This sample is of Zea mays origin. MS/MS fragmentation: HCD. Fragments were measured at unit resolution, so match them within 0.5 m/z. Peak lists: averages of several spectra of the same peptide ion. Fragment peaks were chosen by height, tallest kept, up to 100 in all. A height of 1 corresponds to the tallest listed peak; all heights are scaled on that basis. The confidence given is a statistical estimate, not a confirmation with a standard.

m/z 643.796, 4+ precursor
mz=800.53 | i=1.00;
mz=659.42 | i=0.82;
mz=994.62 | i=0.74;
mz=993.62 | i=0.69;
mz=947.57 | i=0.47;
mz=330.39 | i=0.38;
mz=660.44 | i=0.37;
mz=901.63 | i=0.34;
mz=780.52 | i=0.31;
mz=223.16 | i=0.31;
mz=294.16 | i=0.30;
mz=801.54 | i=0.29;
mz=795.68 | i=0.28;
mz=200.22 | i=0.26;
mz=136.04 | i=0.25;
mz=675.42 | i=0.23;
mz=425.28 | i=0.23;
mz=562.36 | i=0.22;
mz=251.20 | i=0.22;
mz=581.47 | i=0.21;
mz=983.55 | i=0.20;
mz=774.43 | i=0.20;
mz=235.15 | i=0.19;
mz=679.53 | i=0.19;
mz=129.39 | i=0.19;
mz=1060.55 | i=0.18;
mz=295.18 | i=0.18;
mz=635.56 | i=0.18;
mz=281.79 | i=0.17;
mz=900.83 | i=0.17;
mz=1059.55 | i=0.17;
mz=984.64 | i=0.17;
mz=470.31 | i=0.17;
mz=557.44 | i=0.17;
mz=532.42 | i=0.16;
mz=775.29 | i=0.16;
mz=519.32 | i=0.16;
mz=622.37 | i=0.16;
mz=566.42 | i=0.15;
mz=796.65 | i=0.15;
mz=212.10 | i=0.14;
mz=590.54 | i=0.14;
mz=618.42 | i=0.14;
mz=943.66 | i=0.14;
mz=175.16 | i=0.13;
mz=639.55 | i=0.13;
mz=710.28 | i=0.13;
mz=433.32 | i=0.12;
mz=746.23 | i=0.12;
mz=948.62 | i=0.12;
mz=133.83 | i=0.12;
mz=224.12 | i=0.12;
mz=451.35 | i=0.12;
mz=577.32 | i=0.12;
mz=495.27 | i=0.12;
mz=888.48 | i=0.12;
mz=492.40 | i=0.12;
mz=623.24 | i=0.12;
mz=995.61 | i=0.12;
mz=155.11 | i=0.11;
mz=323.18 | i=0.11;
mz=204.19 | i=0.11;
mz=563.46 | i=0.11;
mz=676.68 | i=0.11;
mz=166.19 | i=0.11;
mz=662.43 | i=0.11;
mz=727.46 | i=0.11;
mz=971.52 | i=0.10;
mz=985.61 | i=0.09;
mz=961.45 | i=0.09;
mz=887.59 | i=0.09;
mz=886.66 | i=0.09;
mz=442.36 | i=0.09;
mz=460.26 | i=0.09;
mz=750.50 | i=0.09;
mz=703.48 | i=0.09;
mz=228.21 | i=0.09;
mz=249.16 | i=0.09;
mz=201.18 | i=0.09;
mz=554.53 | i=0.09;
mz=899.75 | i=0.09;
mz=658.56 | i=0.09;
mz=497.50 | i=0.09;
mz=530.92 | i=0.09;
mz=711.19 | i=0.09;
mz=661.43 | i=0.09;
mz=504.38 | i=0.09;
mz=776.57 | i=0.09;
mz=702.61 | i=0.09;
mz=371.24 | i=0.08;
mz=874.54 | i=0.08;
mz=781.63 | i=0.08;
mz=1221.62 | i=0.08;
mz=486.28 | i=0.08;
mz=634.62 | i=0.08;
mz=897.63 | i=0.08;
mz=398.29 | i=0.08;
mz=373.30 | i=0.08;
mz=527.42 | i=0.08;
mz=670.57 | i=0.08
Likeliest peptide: SYC[Carbamidomethyl]GHGIGELFHC[Carbamidomethyl]APNIPHYSR (0.99)
Modifications: carbamidomethylation on C3 and carbamidomethylation on C13
Bond coverage: 10 of 21
Order taken from the database: S1-Y2, C3-I7, G8-E9, L10-F11, H12-A14, N16-I17, Y20-S21
Identified fragments:
ion	m/z
y_1+	175.16
a_2+	223.16
b_2+	251.20
y_5++	330.39
y_3+	425.28
y_4+	562.36
y_4+ isotope	563.46
a_5+	577.32
y_5+	659.42
y_5+ isotope	660.44
y_11++	676.68
b_14++	795.68
y_7+	886.66
y_15++	899.75
b_9+	961.45
y_8+	983.55
b_11+	1221.62